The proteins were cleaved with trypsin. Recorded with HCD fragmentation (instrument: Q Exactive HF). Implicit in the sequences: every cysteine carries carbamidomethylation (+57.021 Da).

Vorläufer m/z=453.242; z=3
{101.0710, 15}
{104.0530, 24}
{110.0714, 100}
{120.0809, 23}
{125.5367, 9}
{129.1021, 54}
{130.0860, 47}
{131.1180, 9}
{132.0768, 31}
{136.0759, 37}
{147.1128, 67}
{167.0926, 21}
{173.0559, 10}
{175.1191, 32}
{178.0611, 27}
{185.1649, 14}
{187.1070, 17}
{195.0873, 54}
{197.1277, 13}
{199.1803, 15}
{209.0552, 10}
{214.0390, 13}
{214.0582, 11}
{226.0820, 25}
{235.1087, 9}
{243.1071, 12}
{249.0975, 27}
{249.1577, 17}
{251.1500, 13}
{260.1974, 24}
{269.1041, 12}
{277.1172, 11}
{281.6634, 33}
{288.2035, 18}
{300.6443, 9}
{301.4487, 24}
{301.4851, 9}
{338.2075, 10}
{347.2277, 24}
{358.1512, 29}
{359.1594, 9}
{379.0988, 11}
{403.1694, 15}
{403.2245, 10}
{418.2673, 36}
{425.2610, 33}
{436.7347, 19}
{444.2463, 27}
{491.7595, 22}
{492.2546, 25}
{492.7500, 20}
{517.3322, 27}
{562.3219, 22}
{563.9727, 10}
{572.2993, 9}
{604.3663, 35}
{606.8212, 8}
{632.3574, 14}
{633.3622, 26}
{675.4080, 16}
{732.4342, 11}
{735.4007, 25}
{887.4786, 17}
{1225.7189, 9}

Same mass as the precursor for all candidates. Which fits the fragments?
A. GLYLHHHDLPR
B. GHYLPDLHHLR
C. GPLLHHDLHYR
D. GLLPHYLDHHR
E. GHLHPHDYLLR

B. Matches (b and y ions) = 1 for A, 11 for B, 1 for C, 1 for D and 3 for E.

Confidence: 99%
Ion assignments: y1 = 175.1191, y2 = 288.2035, y3 = 425.2610, y4 = 562.3219, y4++ = 281.6634, y5 = 675.4080, y5++ = 338.2075, y7 = 887.4786, y7++ = 444.2463, b2 = 195.0873, b3 = 358.1512, a2 = 167.0926, immonium H = 110.0714, immonium Y = 136.0759